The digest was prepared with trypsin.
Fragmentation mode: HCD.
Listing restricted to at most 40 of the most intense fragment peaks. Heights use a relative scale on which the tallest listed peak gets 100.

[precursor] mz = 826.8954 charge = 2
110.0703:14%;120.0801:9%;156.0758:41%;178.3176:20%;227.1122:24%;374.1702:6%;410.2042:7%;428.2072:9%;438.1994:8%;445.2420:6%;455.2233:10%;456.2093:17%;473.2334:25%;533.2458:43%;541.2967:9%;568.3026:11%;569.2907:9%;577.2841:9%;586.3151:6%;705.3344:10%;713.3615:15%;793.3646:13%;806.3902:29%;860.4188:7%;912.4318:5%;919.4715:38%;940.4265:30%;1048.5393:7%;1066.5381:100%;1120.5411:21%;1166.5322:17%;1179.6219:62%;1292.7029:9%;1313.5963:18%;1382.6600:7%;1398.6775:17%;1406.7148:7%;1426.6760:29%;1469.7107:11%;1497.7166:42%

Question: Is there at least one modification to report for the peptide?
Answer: Negative.

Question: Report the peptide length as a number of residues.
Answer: 13 residues long.

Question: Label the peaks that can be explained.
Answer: y1+ +H = 156.08, y2+ +A = 227.11, y6+ = 713.36, y7+ +F = 860.42, y9+ +PY = 1120.54, y11+ +FD = 1382.66, b4+ = 533.25, b6+ +PY = 793.36, b7+ +F = 940.43, b9+ +PE = 1166.53, b10+ +F = 1313.60, b11+ +I = 1426.68, b12+ +A = 1497.72, b11-NH3++ = 705.33, a7+ = 912.43, a11+ = 1398.68, a12+ = 1469.71, int FPE = 374.17, immonium H = 110.07, immonium F = 120.08

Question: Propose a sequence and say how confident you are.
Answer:
1. NRFDPYFPEFIAH (prob. 99%)

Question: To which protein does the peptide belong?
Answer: 3-beta hydroxysteroid dehydrogenase/isomerase family-domain containing protein (AAT19DRAFT_8835, A0A2T0AIC1, Rhodotorula toruloides), residues 273 to 285; the same sequence is also encoded elsewhere (other genes: 2).

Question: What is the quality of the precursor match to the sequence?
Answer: theoretical_mz=826.8964; error=-1.3 ppm.